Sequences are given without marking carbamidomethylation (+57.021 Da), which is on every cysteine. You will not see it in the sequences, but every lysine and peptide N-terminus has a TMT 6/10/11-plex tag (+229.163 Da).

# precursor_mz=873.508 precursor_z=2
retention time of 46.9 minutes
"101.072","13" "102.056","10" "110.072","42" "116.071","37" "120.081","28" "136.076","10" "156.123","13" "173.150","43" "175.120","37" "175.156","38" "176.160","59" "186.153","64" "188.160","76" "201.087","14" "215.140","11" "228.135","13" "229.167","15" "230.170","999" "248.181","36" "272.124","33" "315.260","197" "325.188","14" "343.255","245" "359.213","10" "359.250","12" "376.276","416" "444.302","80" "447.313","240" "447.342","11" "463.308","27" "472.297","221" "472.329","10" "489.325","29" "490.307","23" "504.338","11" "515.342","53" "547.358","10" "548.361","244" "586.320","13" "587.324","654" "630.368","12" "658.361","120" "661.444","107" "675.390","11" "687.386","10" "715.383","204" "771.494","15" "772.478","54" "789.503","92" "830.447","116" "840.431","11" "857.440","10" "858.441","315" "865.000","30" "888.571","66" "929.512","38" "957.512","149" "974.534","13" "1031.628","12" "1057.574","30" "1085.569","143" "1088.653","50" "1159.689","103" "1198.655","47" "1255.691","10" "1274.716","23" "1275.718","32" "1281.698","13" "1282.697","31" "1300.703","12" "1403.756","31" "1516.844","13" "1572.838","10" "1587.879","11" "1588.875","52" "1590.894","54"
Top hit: LEDAGE[Methyl]VQLTAK
Conf.: good, 90%
Also possible: -
PTMs: methylation on E6
Elemental formula: C71[13C]8H134N16[15N]2O25
Bonds covered: 11 of 11
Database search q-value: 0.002
From protein: Titin (Ttn, A2ASS6)
Protein positions: 14048-14059
Organism: Mus musculus
Ion assignments:
ion	m/z
intact tag	230.170
b3+	587.324
y1+	376.276
b6+	858.441
b1+	343.255
y3+	548.361
y2+	447.313
b2+	472.297
b5+	715.383
a1+	315.260
b7+	957.512
b8+	1085.569
b4+	658.361
a6+	830.447
y4+	661.444
y9+	1159.689
y5+	789.503
a2+	444.302
y6+	888.571
y5-NH3+	772.478
y8+	1088.653
b9+	1198.655
a7+	929.512
internal AGE[Methyl]	272.124
y10+ 13C	1275.718
y11+	1403.756
a8+	1057.574
prec-NH3++	865.000
y10+	1274.716
y5-H2O+	771.494
internal GE[Methyl]	201.087
internal VQ	228.135
b10-H2O+	1281.698
Imm-Q	101.072
y7+	1031.628
y1-NH3+	359.250
a4+	630.368
b6-H2O+	840.431
internal LT	215.140
a5+	687.386
Imm-E	102.056

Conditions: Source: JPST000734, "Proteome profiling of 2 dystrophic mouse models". Species of origin: Mus musculus. Recorded for this sample: strain: C57BL/6 background; material: tibialis anterior muscle; health: mixed: healthy and Duchenne muscular dystrophy models; time: 80 weeks of age; multiplexed genotypes: wild type, mdx, mdx52 (3 mice each); fraction: IEF fraction 34. The peptides result from digestion with trypsin. Tandem mass spectra were obtained on Q Exactive by means of HCD fragmentation.